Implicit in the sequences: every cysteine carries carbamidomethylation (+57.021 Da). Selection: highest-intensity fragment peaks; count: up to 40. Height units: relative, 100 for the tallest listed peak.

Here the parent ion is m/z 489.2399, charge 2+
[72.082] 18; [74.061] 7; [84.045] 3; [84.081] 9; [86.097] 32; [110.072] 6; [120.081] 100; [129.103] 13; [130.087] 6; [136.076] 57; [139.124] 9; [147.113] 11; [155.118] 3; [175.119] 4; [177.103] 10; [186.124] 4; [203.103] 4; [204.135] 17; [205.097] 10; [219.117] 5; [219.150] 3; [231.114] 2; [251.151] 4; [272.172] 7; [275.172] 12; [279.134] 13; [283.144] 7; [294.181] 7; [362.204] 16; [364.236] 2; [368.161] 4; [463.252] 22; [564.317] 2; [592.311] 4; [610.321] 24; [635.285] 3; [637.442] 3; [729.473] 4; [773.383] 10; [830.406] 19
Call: FGYFTSAGK
Match probability: 0.99
Modified residues: none
Molecular formula: C47H64N10O13
Calculated mass: 976.4654 Da
Intensity explained: 72%
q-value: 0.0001
Protein match: PQQ-binding-like beta-propeller repeat protein (FUT82_05460, A0A0B7GUK1)
Residues whose order the peaks leave open: none
Fragment assignments:
* 147.113 = y1
* 204.135 = y2
* 275.172 = y3
* 362.204 = y4
* 463.252 = y5
* 610.321 = y6
* 773.383 = y7
* 830.406 = y8
* 205.097 = b2
* 368.161 = b3
* 129.103 = y1-18
* 130.087 = y1-17
* 186.124 = y2-18
* 592.311 = y6-18
* 177.103 = a2
* 74.061 = Imm-T
* 84.081 = Imm-K-17
* 120.081 = Imm-F
* 136.076 = Imm-Y

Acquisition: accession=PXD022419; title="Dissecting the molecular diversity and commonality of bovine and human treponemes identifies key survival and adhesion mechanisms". The sample: organism: Treponema phagedenis; material: cell pellet. The peptides come from proteins digested with trypsin. Mass spectrometer used: Q Exactive.